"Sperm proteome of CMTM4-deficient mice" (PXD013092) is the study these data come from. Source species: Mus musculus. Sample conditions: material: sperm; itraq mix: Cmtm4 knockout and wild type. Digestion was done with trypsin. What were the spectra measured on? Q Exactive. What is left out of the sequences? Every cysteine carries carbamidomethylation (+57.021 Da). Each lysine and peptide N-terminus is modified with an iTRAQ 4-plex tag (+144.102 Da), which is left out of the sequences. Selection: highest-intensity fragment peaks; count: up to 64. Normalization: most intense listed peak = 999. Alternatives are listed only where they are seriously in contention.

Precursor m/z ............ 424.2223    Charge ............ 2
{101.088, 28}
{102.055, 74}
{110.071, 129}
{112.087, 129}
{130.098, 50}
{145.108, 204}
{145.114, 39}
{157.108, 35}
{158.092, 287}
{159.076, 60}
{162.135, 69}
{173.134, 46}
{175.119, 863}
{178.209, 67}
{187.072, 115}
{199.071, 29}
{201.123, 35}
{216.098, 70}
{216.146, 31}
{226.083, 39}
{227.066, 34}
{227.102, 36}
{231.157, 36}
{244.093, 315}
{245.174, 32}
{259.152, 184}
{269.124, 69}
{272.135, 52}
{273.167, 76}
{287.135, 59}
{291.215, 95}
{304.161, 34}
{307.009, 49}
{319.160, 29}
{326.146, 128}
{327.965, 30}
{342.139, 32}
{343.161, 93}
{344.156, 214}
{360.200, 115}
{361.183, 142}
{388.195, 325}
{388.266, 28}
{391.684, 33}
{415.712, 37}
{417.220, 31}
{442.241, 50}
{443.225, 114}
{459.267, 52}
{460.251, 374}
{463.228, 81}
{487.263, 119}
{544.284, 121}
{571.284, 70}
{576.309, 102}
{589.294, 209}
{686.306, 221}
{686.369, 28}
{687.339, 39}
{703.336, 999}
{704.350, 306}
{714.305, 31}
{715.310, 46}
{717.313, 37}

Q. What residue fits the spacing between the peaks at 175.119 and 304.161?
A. They sit 129.042 apart, and that matches glutamate (E) (residue mass 129.043).

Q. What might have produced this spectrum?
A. DGAVGER
How sure: 85%
Close rivals: n/a

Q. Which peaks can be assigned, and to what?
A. 102.055 [immonium E] | 112.087 [immonium R-17] | 145.108 [tag ion] | 157.108 [y1-18] | 158.092 [y1-17] | 175.119 [y1] | 287.135 [y2-17] | 304.161 [y2] | 344.156 [y3-17] | 360.200 [a3] | 361.183 [y3] | 388.195 [b3] | 415.712 [prec-17(2+)] | 442.241 [y4-18] | 443.225 [y4-17] | 459.267 [a4] | 460.251 [y4] | 487.263 [b4] | 544.284 [b5] | 571.284 [y6-17]

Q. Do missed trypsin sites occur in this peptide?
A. No, none.